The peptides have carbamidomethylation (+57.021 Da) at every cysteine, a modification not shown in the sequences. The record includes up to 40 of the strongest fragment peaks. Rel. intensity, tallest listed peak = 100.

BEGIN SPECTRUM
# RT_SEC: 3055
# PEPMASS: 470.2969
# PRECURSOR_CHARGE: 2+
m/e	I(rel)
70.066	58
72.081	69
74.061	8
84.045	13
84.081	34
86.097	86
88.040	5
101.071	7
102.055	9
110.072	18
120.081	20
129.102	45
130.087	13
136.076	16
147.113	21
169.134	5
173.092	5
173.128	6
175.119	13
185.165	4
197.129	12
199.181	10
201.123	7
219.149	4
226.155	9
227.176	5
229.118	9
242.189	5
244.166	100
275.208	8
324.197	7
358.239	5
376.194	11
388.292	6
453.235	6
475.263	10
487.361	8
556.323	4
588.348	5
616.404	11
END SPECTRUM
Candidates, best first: {"[-18.0106]-ELVEVIKK": "moderate"}
Explained peaks: 147.113 = y1, 275.208 = y2, 388.292 = y3, 487.361 = y4, 616.404 = y5, 358.239 = y6²⁺, 453.235 = b4, 129.102 = y1-H2O, 130.087 = y1-NH3, 84.045 = a1, 197.129 = a2, 72.081 = imm V, 84.081 = imm K-NH3, 86.097 = imm L/I, 102.055 = imm E

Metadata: Sample species: Homo sapiens. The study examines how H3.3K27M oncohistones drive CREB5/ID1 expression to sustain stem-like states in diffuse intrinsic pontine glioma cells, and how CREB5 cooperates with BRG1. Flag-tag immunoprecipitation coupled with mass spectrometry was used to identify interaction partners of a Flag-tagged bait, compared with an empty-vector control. The digestion used trypsin. The peptide ions were fragmented by HCD; the mass spectrometer was Q Exactive HF.